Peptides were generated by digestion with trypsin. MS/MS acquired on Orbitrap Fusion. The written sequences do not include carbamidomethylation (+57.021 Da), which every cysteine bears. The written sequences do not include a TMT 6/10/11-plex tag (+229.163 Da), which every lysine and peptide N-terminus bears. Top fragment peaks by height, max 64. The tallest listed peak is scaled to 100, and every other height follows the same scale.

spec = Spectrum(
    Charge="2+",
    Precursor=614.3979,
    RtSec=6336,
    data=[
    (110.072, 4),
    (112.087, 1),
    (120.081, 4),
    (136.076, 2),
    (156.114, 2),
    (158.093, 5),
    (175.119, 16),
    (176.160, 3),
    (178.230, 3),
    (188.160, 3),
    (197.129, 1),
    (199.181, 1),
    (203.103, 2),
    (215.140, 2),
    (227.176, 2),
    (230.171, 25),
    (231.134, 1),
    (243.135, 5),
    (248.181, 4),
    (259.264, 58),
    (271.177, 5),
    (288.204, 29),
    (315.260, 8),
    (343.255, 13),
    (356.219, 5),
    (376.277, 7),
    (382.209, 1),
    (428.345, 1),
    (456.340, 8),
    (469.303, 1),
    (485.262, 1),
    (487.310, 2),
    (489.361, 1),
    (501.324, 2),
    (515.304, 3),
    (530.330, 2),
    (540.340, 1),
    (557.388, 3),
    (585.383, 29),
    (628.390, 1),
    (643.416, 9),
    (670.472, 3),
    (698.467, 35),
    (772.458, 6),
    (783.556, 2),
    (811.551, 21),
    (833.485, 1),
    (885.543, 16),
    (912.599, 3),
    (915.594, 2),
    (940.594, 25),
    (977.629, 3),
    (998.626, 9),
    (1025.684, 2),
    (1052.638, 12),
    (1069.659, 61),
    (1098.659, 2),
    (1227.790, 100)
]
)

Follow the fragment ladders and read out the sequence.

With m/z 614.3979 and charge 2+, the precursor has a neutral mass of 1226.781 Da.

Take water plus a proton (19.018) as the start and read the y series from the C-terminus:
y1 175.119: +156.101 = R
y2 288.204: +113.085 = L/I
y4 530.330: +242.126 = a gap (could be E + L/I, in either order)
y5 643.416: +113.086 = L/I
y6 772.458: +129.042 = E
y7 885.543: +113.085 = L/I
Last y ion to whole peptide (MH+): 342.25 = L/I with the terminal +229.16

b series, N-terminal residue first, counted from a proton (1.007):
b1 343.255: +342.248 = L/I with the terminal +229.16
b2 456.340: +113.085 = L/I
b3 585.383: +129.043 = E
b4 698.467: +113.084 = L/I
b5 811.551: +113.084 = L/I
b6 940.594: +129.043 = E
Last b -> MH+ - H2O (whole peptide): 269.18 = a gap (could be L/I + R, in either order)

Peptide match LLELLELR; calc. mass 1226.780 Da. Telling L from I takes more than these masses.

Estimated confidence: 99%
Fragment annotation: 112.087 [immonium R-NH3], 158.093 [y1-NH3], 175.119 [y1], 230.171 [intact tag], 271.177 [y2-NH3], 288.204 [y2], 315.260 [a1], 343.255 [b1], 356.219 [int LEL], 428.345 [a2], 456.340 [b2], 469.303 [int LELL], 485.262 [int ELLE], 530.330 [y4], 557.388 [a3], 585.383 [b3], 643.416 [y5], 670.472 [a4], 698.467 [b4], 772.458 [y6], 783.556 [a5], 811.551 [b5], 885.543 [y7], 912.599 [a6], 940.594 [b6], 1227.790 [p]